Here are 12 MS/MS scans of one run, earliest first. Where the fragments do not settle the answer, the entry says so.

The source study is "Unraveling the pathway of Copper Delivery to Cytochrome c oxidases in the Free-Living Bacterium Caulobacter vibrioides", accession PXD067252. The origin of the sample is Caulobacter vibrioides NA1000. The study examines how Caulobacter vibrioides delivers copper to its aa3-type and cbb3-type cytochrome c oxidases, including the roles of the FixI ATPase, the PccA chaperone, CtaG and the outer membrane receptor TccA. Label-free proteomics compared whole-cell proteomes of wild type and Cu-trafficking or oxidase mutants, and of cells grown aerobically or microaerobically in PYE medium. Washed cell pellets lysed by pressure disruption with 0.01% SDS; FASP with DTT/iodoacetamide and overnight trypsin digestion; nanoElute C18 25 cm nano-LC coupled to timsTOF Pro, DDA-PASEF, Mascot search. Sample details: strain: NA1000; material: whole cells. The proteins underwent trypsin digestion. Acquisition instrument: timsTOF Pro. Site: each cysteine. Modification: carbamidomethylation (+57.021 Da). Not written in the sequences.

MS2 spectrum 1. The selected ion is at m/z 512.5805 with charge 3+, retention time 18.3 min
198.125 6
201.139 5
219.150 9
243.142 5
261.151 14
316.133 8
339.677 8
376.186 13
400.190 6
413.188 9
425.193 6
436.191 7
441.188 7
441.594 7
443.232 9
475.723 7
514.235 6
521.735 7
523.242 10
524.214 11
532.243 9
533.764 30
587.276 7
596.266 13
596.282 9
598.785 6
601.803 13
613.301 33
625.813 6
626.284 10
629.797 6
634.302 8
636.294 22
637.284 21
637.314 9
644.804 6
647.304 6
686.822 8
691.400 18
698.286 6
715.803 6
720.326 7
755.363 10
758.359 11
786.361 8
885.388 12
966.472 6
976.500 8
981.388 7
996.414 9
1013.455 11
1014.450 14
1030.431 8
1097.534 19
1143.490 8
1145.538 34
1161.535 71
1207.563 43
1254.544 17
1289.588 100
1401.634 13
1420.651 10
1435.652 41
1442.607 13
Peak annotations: 219.150 [a2] | 261.151 [y2] | 316.133 [int(PM(+15.99)A)] | 376.186 [y3] | 636.294 [y11-H2O²⁺] | 755.363 [y7-CH4SO] | 1097.534 [y10-CH4SO] | 1161.535 [y10] | 1289.588 [y11]
Sequences that fit:
1. VFQGERPM(+15.99)AQDNK - 0.90
Source protein: Chaperone protein DnaK (dnaK, P20442) | Species: Caulobacter vibrioides | Precursor neutral mass: 1534.720 Da

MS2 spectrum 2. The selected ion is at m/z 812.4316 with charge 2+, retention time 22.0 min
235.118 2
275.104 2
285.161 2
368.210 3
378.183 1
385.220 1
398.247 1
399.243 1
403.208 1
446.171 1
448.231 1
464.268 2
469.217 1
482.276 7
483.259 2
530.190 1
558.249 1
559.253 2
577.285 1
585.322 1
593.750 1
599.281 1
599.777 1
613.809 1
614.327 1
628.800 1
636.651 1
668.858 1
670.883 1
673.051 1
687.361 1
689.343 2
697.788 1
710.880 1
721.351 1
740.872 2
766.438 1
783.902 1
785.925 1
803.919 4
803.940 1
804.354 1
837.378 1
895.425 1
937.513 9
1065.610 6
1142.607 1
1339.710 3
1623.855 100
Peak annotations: 285.161 [b3] | 398.247 [b4] | 613.809 [y11²⁺] | 803.919 [prec-NH3²⁺] | 804.354 [y8-H2O] | 1339.710 [y12] | 1623.855 [prec]
Sequences that fit:
1. VQGIKLYM(+15.99)DGALGSR - 0.60
Precursor neutral mass: 1622.849 Da

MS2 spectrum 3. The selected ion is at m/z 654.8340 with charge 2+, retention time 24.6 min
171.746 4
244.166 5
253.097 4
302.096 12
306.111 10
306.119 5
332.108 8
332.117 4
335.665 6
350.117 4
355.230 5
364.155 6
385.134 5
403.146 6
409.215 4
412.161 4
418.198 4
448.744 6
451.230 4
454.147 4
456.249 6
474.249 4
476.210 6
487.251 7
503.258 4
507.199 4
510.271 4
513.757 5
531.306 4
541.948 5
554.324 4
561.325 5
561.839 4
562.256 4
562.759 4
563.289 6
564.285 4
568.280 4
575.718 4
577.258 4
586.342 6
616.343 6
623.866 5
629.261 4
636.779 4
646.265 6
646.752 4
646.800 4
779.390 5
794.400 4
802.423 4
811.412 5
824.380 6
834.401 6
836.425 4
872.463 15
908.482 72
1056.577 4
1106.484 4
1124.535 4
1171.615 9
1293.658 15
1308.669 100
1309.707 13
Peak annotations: 253.097 [b2] | 306.119 [b3-H2O] | 503.258 [y5] | 616.343 [y6] | 872.463 [y9] | 1056.577 [y11] | 1171.615 [y12] | 1308.669 [prec]
Sequences that fit:
1. HDALAGQLEAAGR - 0.90
Source protein: Probable cytosol aminopeptidase (pepA, A0A0H3C759) | Species: Caulobacter vibrioides | Precursor neutral mass: 1307.653 Da

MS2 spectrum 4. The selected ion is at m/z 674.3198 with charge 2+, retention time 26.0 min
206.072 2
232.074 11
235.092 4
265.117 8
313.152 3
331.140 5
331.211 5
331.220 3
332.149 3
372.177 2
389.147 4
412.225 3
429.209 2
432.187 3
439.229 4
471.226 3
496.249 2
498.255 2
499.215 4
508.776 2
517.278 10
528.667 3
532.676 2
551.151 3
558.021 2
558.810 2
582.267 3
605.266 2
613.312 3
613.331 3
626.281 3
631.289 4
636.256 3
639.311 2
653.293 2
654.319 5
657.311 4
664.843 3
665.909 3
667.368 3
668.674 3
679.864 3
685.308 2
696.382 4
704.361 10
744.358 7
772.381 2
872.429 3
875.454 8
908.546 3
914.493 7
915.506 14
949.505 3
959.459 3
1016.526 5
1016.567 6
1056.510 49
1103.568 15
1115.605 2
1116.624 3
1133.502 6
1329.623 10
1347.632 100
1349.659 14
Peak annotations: 331.220 [y2] | 517.278 [y4] | 631.289 [y5-NH3] | 875.454 [y7] | 1103.568 [y9] | 1347.632 [prec]
Sequences that fit:
1. EDLDQVMADRR - 0.90
Source protein: Glycosyltransferase (CCNA_03747, A0A0H3CCD2) | Species: Caulobacter vibrioides | Precursor neutral mass: 1346.625 Da

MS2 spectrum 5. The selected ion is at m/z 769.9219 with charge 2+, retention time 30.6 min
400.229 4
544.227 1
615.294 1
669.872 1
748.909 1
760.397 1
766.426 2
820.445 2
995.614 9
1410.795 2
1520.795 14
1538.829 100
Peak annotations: 400.229 [y3] | 544.227 [b5] | 669.872 [y11²⁺] | 766.426 [y6-NH3] | 995.614 [y8] | 1538.829 [prec]
Sequences that fit:
1. EAVEDVILNRPQR - 0.90
Source protein: Methionine synthase (CCNA_02221, A0A0H3CA50) | Species: Caulobacter vibrioides | Precursor neutral mass: 1537.829 Da

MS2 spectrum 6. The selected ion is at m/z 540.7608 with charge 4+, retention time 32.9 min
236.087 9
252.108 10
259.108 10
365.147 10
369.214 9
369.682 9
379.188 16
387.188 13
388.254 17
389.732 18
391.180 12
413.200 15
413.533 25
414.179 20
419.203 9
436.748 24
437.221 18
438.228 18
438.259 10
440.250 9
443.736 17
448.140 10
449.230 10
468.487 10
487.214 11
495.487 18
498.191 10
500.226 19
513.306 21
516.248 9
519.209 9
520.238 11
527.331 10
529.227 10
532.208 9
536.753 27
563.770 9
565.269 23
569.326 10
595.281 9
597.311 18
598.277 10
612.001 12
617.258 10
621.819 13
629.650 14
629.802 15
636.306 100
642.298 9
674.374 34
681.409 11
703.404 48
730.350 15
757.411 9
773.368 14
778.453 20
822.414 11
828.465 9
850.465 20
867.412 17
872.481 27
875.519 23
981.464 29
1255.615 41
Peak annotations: 259.108 [b2-H2O] | 387.188 [y6²⁺] | 414.179 [b3] | 419.203 [y10³⁺] | 437.221 [y3] | 443.736 [y7²⁺] | 565.269 [y4] | 636.306 [y5] | 773.368 [y6] | 1255.615 [y10]
Sequences that fit:
1. FEHNITYHTMLHAQFDR - 0.90
Source protein: Citrate synthase (CCNA_01983, A0A0H3C985) | Species: Caulobacter vibrioides | Precursor neutral mass: 2159.014 Da

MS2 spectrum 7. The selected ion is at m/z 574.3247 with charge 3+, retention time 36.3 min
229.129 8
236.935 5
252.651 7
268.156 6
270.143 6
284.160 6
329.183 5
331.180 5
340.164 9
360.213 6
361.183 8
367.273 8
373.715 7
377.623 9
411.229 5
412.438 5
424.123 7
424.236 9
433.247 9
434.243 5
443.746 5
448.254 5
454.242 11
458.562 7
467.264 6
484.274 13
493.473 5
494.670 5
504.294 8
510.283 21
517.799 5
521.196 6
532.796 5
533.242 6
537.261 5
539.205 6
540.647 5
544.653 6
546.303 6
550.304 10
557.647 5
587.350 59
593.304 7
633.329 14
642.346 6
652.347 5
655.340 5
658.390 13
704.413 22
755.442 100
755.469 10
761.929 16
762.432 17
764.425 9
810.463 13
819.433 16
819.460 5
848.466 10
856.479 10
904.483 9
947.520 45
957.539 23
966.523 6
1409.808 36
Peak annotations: 229.129 [y2-NH3] | 270.143 [int(TPA)] | 340.164 [int(TTH)] | 361.183 [y3] | 373.715 [b7-H2O²⁺] | 424.236 [b8-H2O²⁺] | 433.247 [b8²⁺] | 587.350 [y5] | 633.329 [b6-H2O] | 658.390 [y6] | 755.442 [y7] | 761.929 [y14²⁺] | 762.432 [y14²⁺ 13C] | 764.425 [b7] | 810.463 [y15²⁺] | 856.479 [y8] | 957.539 [y9] | 966.523 [b9]
Sequences that fit:
1. TPLTTHLTTPALIDAR - 0.99
Source protein: PiuB-family transmembrane transporter (CCNA_03022, A0A0H3CDQ3) | Species: Caulobacter vibrioides | Precursor neutral mass: 1719.952 Da

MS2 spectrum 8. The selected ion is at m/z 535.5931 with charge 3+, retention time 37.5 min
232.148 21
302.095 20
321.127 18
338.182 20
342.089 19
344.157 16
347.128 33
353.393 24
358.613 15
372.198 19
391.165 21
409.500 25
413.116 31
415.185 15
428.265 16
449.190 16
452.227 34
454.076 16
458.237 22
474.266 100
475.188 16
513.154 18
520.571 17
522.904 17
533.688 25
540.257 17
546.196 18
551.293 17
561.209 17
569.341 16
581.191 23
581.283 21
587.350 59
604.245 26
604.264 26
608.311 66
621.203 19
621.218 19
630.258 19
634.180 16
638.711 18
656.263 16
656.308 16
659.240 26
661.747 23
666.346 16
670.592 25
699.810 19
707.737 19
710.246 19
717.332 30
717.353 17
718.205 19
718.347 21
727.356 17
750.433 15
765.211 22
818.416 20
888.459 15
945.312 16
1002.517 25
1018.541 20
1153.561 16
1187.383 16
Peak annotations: 344.157 [y3-NH3] | 474.266 [y4] | 540.257 [b5-CH4SO] | 569.341 [y5-H2O] | 587.350 [y5] | 604.264 [b5] | 717.332 [b6] | 888.459 [y8]
Sequences that fit:
1. THM(+15.99)AFLADDLLEGR - 0.90
Source protein: Aminopeptidase (CCNA_02933, A0A0H3CBT6) | Species: Caulobacter vibrioides | Precursor neutral mass: 1603.757 Da

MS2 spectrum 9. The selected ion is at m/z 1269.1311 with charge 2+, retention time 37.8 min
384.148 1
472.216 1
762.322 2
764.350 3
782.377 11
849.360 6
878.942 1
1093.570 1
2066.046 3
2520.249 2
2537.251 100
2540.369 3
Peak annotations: 384.148 [b4-NH3] | 472.216 [b5] | 762.322 [y6] | 782.377 [b8] | 849.360 [y7] | 1093.570 [b11] | 2066.046 [y19] | 2537.251 [prec]
Sequences that fit:
1. AQSNAPNVPLTPGVQTISPM(+15.99)PMDR - 0.30
2. AQSNAPNVPLTPGVQTISPMPM(+15.99)DR - 0.30
The doubt is over which residue is modified.
Precursor neutral mass: 2536.248 Da

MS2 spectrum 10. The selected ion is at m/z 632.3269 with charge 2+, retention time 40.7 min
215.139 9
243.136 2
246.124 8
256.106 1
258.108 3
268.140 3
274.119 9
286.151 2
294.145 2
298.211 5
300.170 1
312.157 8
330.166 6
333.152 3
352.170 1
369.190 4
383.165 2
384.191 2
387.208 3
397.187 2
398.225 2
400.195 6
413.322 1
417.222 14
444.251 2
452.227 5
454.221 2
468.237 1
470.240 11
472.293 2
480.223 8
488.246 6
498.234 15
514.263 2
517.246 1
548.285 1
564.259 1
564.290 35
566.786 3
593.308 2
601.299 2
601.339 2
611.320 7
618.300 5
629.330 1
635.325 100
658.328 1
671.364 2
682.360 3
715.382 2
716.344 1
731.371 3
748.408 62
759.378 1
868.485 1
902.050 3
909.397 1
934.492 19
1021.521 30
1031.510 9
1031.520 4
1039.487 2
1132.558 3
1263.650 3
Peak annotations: 215.139 [a2] | 243.136 [b2] | 246.124 [int(SW-CO)] | 256.106 [int(SW-H2O)] | 274.119 [int(SW)] | 286.151 [y2-NH3] | 300.170 [int(WL)] | 312.157 [b3-H2O] | 330.166 [b3] | 400.195 [y3-NH3] | 417.222 [y3] | 498.234 [b4-H2O] | 564.290 [y4] | 601.339 [a5] | 611.320 [b5-H2O] | 618.300 [y5-NH3] | 629.330 [b5] | 635.325 [y5] | 682.360 [b6-H2O] | 748.408 [y6] | 934.492 [y7] | 1021.521 [y8] | 1263.650 [prec]
Sequences that fit:
1. ELSWLAFNQR - 0.99
Source protein: Polyphosphate kinase (ppk1, A0A0H3C7E3) | Species: Caulobacter vibrioides | Precursor neutral mass: 1262.639 Da

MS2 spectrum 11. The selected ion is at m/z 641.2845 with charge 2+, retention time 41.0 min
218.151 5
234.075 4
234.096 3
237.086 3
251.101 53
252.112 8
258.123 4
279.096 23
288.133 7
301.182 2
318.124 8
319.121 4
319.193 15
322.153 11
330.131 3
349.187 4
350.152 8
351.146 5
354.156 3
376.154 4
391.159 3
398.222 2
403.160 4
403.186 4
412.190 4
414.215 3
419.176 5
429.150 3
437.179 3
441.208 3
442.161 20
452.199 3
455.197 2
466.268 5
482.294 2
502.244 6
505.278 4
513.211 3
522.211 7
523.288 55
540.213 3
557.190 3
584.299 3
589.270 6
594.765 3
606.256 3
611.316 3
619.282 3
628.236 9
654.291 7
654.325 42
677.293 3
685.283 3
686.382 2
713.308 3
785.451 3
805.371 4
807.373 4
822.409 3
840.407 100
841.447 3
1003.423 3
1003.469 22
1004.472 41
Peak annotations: 218.151 [y2] | 251.101 [a2] | 279.096 [b2] | 301.182 [y3-H2O] | 319.193 [y3] | 322.153 [int(YW-CO)] | 350.152 [int(YW)] | 412.190 [y7-NH3²⁺] | 442.161 [b3] | 466.268 [y4] | 502.244 [y8²⁺] | 505.278 [y5-H2O] | 513.211 [int(YYW)] | 523.288 [y5] | 628.236 [b4] | 654.325 [y6] | 822.409 [y7-H2O] | 840.407 [y7] | 1003.469 [y8]
Sequences that fit:
1. DYYWMGFTAK - 0.99
Source protein: 5'-nucleotidase SurE (surE, B8GX52) | Species: Caulobacter vibrioides | Precursor neutral mass: 1280.554 Da

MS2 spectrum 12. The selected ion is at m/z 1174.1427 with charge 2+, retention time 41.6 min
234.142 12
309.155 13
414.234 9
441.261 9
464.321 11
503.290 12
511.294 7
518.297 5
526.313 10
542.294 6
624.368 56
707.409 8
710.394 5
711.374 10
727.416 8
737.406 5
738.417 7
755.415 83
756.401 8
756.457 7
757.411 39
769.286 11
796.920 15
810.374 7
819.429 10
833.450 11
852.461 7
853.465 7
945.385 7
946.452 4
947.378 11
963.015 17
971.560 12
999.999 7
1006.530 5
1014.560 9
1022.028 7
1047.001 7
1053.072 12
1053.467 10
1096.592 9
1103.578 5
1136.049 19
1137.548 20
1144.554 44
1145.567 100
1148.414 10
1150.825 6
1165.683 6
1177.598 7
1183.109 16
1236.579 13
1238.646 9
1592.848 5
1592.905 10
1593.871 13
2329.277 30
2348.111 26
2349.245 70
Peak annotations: 234.142 [y2] | 309.155 [b4-H2O] | 511.294 [b6] | 518.297 [y5] | 624.368 [b7] | 727.416 [a8] | 737.406 [b8-H2O] | 755.415 [b8] | 852.461 [b9] | 853.465 [y18-H2O²⁺] | 971.560 [y10] | 1006.530 [b11] | 1592.848 [y17]
Sequences that fit:
1. GATPIALMPPGTAPTPIGSVNAVSK - 0.90
Source protein: Aminotransferase domain protein (CCNA_02496, A0A0H3CAN4) | Species: Caulobacter vibrioides | Precursor neutral mass: 2346.271 Da